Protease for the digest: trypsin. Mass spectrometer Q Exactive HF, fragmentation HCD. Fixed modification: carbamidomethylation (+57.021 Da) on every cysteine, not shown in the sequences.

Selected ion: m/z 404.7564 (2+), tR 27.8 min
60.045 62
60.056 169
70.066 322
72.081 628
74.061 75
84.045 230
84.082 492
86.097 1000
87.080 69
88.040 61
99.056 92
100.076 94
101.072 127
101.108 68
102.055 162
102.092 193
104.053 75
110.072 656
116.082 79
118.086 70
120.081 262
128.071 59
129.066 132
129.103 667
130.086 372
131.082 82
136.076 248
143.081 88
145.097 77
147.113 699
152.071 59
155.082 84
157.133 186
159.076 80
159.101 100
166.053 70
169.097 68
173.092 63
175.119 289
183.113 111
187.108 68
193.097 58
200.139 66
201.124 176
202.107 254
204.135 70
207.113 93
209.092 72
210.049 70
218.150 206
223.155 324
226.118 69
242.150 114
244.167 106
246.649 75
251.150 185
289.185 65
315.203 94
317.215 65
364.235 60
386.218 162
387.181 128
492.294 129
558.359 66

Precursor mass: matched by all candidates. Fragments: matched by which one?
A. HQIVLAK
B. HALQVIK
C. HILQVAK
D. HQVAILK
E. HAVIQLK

C, peptide HILQVAK.

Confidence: 0.95
Interpreted peaks:
86.097,immonium L/I
147.113,y1
129.103,y1-H2O
110.072,immonium H
72.081,immonium V
84.082,immonium K-NH3
130.086,y1-NH3
223.155,a2
84.045,immonium Q-NH3
218.150,y2
251.150,b2
201.124,y2-NH3
492.294,b4
101.072,immonium Q
242.150,internal LQ
246.649,b4++
101.108,immonium K
200.139,y2-H2O
558.359,y5
317.215,y3
364.235,b3